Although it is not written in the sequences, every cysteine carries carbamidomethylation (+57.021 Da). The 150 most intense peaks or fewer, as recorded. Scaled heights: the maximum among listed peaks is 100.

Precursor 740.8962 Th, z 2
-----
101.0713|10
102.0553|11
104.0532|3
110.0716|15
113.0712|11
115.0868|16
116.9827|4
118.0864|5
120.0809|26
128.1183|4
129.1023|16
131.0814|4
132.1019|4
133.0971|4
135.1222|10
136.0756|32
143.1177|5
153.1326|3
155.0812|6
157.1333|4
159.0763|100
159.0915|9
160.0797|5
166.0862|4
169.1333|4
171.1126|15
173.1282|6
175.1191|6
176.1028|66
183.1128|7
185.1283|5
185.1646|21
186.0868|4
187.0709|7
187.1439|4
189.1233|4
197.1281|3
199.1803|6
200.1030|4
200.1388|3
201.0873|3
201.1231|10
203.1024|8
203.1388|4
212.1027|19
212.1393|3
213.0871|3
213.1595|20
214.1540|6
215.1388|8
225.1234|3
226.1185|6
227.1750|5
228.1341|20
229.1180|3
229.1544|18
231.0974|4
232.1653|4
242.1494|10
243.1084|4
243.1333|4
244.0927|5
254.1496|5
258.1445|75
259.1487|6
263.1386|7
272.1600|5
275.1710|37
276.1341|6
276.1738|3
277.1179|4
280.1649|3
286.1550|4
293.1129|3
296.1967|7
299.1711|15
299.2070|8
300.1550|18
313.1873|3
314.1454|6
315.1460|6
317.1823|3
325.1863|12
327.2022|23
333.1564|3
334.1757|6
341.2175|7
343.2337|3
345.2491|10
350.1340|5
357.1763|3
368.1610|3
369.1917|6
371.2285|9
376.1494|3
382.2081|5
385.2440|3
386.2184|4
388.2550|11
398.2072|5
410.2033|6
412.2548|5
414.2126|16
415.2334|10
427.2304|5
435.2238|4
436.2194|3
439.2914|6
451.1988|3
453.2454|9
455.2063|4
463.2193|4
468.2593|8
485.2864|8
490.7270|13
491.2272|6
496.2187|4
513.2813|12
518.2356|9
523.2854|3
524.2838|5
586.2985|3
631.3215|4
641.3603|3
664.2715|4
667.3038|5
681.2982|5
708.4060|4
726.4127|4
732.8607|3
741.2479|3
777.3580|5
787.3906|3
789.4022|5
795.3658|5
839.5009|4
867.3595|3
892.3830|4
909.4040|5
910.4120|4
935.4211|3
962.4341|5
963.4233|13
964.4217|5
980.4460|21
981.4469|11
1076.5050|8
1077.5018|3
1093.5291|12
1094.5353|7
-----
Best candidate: LGEYGFQNAILVR(cit), 0.45; or LGEYGFQNALIVR(cit), 0.45
Observed mass: 1479.778 Da
Assignments (best match): 159.0763 y1-NH3 | 258.1445 y2-NH3 | 176.1028 y1 | 275.1710 y2 | 136.0756 Y immonium | 120.0809 F immonium | 185.1646 internal LV-CO | 980.4460 b9 | 213.1595 internal LV | 300.1550 b3 | 299.1711 internal NAI | 171.1126 b2 | 963.4233 b9-NH3 | 1093.5291 b10 | 981.4469 b9 isotope | 102.0553 E immonium | 388.2550 y3 | 101.0713 Q immonium | 371.2285 y3-NH3 | 1076.5050 b10-NH3 | 187.0709 internal GE | 1094.5353 b10 isotope | 276.1341 internal FQ | 314.1454 internal QNA | 259.1487 y2-NH3 isotope | 199.1803 internal IL-CO | 909.4040 b8 | 795.3658 b7 | 143.1177 a2 | 412.2548 internal NAIL | 964.4217 b9-NH3 isotope | 160.0797 y1-NH3 isotope | 350.1340 internal GEY | 227.1750 internal IL | 962.4341 b9-H2O | 272.1600 a3 | 667.3038 b6 | 777.3580 b7-H2O | 185.1283 internal AI | 427.2304 internal QNAI | 157.1333 internal AI-CO | 243.1084 internal QN | 496.2187 internal YGFQ | 435.2238 a4 | 892.3830 b8-NH3 | 463.2193 b4 | 910.4120 b8 isotope | 186.0868 internal NA | 1077.5018 b10-NH3 isotope | 368.1610 internal YGF | 293.1129 internal EY | 333.1564 internal GFQ | 276.1738 y2 isotope

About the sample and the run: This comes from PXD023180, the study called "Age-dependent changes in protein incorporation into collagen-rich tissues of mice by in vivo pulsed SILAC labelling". The sample under study is from Mus musculus. The sample: treatment: pulsed SILAC heavy lysine diet. Digested with trypsin. These are HCD spectra.